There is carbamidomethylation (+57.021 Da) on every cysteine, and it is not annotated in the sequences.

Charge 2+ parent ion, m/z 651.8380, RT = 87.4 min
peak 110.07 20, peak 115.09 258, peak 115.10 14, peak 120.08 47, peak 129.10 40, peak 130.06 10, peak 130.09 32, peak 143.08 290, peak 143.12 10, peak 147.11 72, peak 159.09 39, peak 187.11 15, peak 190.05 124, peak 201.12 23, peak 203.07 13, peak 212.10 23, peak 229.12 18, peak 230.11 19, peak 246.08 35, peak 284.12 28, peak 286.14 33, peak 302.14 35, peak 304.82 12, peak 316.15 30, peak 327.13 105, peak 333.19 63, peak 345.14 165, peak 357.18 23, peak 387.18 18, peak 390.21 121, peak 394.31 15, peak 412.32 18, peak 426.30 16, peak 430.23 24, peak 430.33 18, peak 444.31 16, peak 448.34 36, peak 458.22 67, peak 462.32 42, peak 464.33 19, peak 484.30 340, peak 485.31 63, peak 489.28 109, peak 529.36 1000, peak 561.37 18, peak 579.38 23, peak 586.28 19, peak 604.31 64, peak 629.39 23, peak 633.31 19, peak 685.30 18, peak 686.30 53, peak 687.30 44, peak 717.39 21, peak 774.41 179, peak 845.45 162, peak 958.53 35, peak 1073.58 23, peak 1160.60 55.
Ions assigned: 147.11: y1 +K, 333.19: y2 +W, 390.21: y3 +G, 489.28: y4 +V, 604.31: y5 +D, 717.39: y6 +L, 774.41: y7 +G, 845.45: y8 +A, 958.53: y9 +L, 1160.60: y11 +SD, 143.08: b1 +(+43.01)-V, 230.11: b2 +S, 345.14: b3 +D, 458.22: b4 +L, 586.28: b6 +AG, 129.10: y1-H2O, 130.09: y1-NH3, 212.10: b2-H2O, 327.13: b3-H2O, 115.09: a1, 430.23: a4, 203.07: int. SD, 229.12: int. DL, 286.14: int. GLD, 316.15: int. SDL, 357.18: int. DLAG, 387.18: int. SDLA, 159.09: imm W
Best match: (+43.01)-VSDLAGLDVGWK [confident, 99%]
Modified residues: carbamylation on the N-terminus | Chemical formula: C58H91N15O19 | Matched intensity: 49% | Source protein: Peroxisomal bifunctional enzyme (EHHADH, Q08426) | Position in protein: 521-532 | Taxon: Homo sapiens | Measured neutral mass: 1301.661 Da | Order not fixed by the main ion series: none

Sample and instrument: Taxonomy: Homo sapiens. Recorded for this sample: material: liver tissue; method: LC-MS/MS, Q Exactive HF. The digestion used trypsin. Spectra were acquired by HCD fragmentation.